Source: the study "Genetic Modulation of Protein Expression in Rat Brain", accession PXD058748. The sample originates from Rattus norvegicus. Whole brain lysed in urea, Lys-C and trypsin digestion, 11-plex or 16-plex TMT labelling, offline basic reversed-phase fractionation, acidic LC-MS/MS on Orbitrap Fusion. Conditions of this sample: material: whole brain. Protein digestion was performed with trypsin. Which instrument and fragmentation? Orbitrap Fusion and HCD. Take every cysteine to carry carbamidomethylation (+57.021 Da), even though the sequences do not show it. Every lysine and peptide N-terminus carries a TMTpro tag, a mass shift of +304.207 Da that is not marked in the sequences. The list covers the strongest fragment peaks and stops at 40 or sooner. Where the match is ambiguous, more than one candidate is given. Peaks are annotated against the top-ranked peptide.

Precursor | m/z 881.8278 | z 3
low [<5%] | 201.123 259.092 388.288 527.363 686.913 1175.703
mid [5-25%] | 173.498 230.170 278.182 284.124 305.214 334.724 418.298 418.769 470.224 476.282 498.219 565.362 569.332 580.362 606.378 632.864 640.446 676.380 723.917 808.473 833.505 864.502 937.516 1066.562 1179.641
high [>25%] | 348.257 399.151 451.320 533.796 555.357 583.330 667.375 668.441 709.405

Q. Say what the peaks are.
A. 201.12 -> internal-SI, 259.09 -> internal-EE, 278.18 -> b2²⁺, 284.12 -> internal-PAD, 305.21 -> intact tag, 334.72 -> b3²⁺, 399.15 -> internal-PADD, 418.30 -> b1, 418.77 -> b5²⁺, 451.32 -> y1, 476.28 -> b6²⁺, 498.22 -> internal-PADDV, 527.36 -> a2, 533.80 -> b7²⁺, 555.36 -> b2, 580.36 -> y2, 583.33 -> b8²⁺, 632.86 -> b9²⁺, 640.45 -> a3, 667.38 -> b10-H2O²⁺, 668.44 -> b3, 676.38 -> b10²⁺, 709.41 -> y3, 723.92 -> b11-H2O²⁺, 808.47 -> y4, 937.52 -> y5, 1066.56 -> y6, 1179.64 -> y7

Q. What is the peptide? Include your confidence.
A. LHLPADDVVSIIEEVEEK, 99%